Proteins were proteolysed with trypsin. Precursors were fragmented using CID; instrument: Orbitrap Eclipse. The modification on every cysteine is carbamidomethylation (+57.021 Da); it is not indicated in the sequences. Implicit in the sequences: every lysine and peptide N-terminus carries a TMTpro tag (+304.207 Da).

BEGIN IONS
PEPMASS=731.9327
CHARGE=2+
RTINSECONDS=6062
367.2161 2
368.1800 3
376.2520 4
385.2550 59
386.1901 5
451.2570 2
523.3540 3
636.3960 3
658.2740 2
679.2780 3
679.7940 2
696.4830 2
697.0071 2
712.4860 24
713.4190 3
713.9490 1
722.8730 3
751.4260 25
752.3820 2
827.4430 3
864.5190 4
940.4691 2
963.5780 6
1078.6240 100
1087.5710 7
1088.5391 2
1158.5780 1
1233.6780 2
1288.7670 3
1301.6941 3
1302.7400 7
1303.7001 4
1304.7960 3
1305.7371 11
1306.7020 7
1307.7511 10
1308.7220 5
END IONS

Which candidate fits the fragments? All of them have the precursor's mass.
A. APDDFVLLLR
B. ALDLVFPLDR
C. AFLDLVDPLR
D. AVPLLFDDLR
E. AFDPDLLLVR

Candidate C. b and y ions that find a matching peak: 2 for A, 3 for B, 9 for C, 2 for D and 2 for E.

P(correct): 0.99
Identified fragments: y3+ at 385.26; y7+ at 827.44; b1+ at 376.25; b3+ at 636.40; b4+ at 751.43; b5+ at 864.52; b6+ at 963.58; b7+ at 1078.62; b9+ at 1288.77